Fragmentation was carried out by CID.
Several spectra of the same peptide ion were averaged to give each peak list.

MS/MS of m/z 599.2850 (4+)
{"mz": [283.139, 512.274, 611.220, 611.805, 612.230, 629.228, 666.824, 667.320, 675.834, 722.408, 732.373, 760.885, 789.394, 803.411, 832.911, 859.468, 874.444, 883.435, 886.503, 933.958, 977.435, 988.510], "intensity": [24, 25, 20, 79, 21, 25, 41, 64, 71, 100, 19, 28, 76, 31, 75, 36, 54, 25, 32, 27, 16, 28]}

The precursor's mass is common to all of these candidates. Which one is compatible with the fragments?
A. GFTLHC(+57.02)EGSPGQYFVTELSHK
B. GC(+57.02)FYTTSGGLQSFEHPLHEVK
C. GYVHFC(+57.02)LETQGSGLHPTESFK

B, that is, GC(+57.02)FYTTSGGLQSFEHPLHEVK. Looking at matched b and y ions, we get 0 for A, 13 for B and 0 for C.

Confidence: very high
Fragment assignments: 512.27 is y4; 722.41 is y6; 859.47 is y7; 988.51 is y8; 611.81 is y10++; 675.83 is y11++; 732.37 is y12++; 760.89 is y13++; 789.39 is y14++; 832.91 is y15++; 883.44 is y16++; 933.96 is y17++; 629.23 is b5; 666.82 is y11-H2O++; 667.32 is y11-NH3++; 611.22 is b5-H2O